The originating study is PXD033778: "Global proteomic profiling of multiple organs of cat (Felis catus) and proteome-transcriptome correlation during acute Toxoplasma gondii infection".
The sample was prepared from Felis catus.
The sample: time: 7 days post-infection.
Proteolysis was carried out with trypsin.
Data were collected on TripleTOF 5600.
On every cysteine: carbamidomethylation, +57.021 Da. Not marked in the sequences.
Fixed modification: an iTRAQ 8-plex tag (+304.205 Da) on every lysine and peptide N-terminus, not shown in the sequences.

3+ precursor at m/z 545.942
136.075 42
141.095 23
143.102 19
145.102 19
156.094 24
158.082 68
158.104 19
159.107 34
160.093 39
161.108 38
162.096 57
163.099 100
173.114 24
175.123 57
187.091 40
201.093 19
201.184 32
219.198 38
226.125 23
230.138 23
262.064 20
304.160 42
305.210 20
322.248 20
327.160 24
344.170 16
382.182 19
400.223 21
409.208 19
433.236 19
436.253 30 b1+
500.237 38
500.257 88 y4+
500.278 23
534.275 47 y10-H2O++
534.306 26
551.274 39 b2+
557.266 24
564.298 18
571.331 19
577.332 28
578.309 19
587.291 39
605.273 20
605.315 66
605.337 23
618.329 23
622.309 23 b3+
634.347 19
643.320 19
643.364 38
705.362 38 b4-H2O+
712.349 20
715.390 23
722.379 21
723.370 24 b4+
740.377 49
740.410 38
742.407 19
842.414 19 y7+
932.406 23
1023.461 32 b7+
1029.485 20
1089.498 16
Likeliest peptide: MDATANDIPNNR (0.90)
Mods: only the fixed ones
Chemical formula: C59[13C]7H110N21[15N]O24S
Theoretical neutral mass: 1634.7989 Da
Explained intensity: 17%
Bond coverage: 7 of 11
From protein: Protein disulfide-isomerase (PDIA4, A0ABI8A4T8)
Order not fixed by the main ion series: N6-D7, P9-R12